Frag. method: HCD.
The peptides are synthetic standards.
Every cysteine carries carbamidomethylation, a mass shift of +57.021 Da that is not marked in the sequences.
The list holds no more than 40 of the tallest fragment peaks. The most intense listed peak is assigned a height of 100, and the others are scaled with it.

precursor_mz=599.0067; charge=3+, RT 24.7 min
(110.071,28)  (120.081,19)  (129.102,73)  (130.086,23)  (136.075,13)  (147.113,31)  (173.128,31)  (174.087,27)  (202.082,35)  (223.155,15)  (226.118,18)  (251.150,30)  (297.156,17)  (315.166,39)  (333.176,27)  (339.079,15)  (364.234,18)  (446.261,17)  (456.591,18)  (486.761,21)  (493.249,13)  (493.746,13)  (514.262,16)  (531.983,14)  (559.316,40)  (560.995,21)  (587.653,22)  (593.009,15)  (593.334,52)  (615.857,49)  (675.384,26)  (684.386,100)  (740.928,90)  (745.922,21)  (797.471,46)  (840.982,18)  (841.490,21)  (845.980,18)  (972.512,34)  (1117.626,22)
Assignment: NSLLHIHQRLHIGEK
Match confidence: confident, 99%
Modified residues: none
Marked peaks: 684.386 -> y(11)^2+; 740.928 -> y(12)^2+; 129.102 -> y(1)-H2O; 593.334 -> prec-NH3^3+; 615.857 -> y(10)^2+; 797.471 -> y(13)^2+; 559.316 -> y(9)^2+; 315.166 -> b(3); 202.082 -> b(2); 147.113 -> y(1); 251.150 -> int LH; 110.071 -> Imm-H; 174.087 -> a(2); 333.176 -> y(3); 675.384 -> b(11)^2+; 130.086 -> y(1)-NH3; 1117.626 -> y(9); 841.490 -> y(14)^2+ M+1; 560.995 -> y(14)^3+; 840.982 -> y(14)^2+; 364.234 -> int LLH; 446.261 -> y(4); 297.156 -> b(3)-H2O; 593.009 -> prec-H2O^3+; 223.155 -> int LH-CO; 531.983 -> y(13)^3+